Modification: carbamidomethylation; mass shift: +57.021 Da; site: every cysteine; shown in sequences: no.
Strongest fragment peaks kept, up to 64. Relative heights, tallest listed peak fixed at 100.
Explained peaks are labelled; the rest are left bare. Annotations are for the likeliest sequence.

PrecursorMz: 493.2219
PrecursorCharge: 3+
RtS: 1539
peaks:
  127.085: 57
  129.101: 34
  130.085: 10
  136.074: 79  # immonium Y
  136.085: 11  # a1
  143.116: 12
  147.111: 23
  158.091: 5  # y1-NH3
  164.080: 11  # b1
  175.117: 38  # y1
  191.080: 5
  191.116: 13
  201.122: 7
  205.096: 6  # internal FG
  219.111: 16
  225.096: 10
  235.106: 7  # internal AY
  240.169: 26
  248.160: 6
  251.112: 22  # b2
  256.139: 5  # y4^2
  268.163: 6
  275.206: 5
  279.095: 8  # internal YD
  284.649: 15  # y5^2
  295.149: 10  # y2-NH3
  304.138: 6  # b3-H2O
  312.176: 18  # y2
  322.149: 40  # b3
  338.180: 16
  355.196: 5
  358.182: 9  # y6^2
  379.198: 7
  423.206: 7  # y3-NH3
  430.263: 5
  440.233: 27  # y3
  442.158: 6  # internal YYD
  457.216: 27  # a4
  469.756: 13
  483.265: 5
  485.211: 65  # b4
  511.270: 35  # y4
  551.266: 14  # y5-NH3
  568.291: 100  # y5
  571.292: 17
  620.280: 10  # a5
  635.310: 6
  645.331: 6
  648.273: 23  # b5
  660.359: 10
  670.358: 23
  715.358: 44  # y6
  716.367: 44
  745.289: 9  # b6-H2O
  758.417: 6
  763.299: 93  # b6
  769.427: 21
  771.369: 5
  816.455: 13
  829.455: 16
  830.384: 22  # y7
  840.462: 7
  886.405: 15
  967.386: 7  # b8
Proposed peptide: [Delta:H(2)C(2)]-HSAYYDFGAQHR [85%]
Theoretical neutral mass: 1476.6535 Da
Matched intensity: 62%
Cleavages seen: 11 of 11
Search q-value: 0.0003
Source protein: Thioesterase-like protein (Fjoh_2629, A5FGK9)
Location: 23-34
Species: Flavobacterium johnsoniae
Neutral mass: 1476.644 Da

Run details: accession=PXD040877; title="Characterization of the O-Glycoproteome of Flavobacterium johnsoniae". Organism(s): Flavobacterium johnsoniae UW101. Sample conditions: strain: UW101; material: soluble fraction; extract: SDS-PAGE gel bands, trypsin digest. The enzyme used for digestion was trypsin. Instrument: Orbitrap Fusion Lumos.